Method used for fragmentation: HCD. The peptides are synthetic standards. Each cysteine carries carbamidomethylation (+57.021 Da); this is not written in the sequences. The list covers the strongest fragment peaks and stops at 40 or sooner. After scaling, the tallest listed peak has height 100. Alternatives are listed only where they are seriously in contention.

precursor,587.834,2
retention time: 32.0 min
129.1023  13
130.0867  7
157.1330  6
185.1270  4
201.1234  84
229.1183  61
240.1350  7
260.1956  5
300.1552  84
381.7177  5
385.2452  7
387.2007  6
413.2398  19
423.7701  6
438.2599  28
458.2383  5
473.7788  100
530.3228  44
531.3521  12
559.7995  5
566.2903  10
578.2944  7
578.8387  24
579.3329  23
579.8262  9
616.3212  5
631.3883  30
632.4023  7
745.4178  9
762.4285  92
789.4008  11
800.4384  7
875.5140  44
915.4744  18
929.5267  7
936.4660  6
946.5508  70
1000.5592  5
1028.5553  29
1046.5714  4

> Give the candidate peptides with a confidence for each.
#1 DIAIMTRNIK (almost certain)

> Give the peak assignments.
129.10 = y(1)-H2O; 130.09 = y(1)-NH3; 157.13 = internal IA-CO; 185.13 = internal IA; 201.12 = a(2); 229.12 = b(2); 260.20 = y(2); 300.16 = b(3); 381.72 = y(6)++; 385.25 = a(4); 413.24 = b(4); 438.26 = y(7)++; 458.24 = b(8)++; 473.78 = y(8)++; 530.32 = y(9)++; 631.39 = y(5); 762.43 = y(6); 875.51 = y(7); 915.47 = b(8); 929.53 = y(8)-NH3; 946.55 = y(8); 1000.56 = a(9); 1028.56 = b(9)

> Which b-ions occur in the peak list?
b2, b3, b4, b8 and b9.

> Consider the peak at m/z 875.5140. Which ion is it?
You are looking at y(7) at m/z 875.5140, which corresponds to the last 7 residues (IMTRNIK), charge 1+.

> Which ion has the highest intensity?
The ion at m/z 473.7788 is y(8)++, corresponding to the last 8 residues (AIMTRNIK), charge 2+.

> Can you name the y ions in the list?
y2, y5, y6, y7, y8 and y9.